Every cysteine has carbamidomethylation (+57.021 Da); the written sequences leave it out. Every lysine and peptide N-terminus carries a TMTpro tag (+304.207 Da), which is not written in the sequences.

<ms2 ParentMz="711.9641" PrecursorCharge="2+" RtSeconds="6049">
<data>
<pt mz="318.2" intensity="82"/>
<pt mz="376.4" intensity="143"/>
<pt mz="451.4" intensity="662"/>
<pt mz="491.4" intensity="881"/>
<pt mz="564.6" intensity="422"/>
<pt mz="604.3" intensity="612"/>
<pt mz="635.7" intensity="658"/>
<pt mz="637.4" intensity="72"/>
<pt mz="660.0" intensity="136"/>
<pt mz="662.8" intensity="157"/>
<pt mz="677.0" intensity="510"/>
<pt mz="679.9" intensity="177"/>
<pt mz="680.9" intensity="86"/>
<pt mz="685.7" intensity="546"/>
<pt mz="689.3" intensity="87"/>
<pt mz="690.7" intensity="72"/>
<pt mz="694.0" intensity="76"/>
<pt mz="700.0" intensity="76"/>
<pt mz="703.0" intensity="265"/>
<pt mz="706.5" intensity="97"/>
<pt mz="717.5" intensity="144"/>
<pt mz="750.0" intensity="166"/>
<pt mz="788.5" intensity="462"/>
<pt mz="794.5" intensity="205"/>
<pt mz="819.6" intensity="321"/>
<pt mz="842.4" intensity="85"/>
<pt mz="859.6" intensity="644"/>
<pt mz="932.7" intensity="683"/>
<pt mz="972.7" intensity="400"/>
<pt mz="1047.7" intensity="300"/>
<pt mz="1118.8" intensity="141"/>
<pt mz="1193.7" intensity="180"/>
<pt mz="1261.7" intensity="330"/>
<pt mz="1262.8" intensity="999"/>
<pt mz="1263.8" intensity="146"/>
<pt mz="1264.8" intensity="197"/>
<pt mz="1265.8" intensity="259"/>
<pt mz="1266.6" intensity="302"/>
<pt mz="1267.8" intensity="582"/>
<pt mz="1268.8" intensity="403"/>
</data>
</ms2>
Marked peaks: y(1) (451.4); y(2) (564.6); y(3) (635.7); y(4) (706.5); y(5) (819.6); y(6) (932.7); y(7) (1047.7); b(1) (376.4); b(2) (491.4); b(3) (604.3); b(4) (717.5); b(5) (788.5); b(6) (859.6); b(7) (972.7); prec-18(2+) (703.0)
Top hit: ADIIAALK
Estimated confidence: 0.99
Calculated monoisotopic mass: 1421.9103 Da
Precursor error: +2.4 ppm
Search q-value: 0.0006
Protein: Protein O-mannosyl-transferase TMEM260 (Tmem260, Q8BMD6)
Protein's organism: Mus musculus

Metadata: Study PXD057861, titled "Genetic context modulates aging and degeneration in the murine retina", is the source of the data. Sampled organism(s): Mus musculus. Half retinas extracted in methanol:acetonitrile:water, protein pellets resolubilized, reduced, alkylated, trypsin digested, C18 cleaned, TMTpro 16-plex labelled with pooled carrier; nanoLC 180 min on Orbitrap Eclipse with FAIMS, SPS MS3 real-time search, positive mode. Sample conditions: material: retina; mixed conditions: nine mouse strains at 4, 12 and 18 months, both sexes, plus pooled carrier channel. The proteins had been digested by trypsin. Spectra were acquired by CID fragmentation; the instrument was Orbitrap Eclipse. MS2 resolution: low (0.5 m/z tolerance).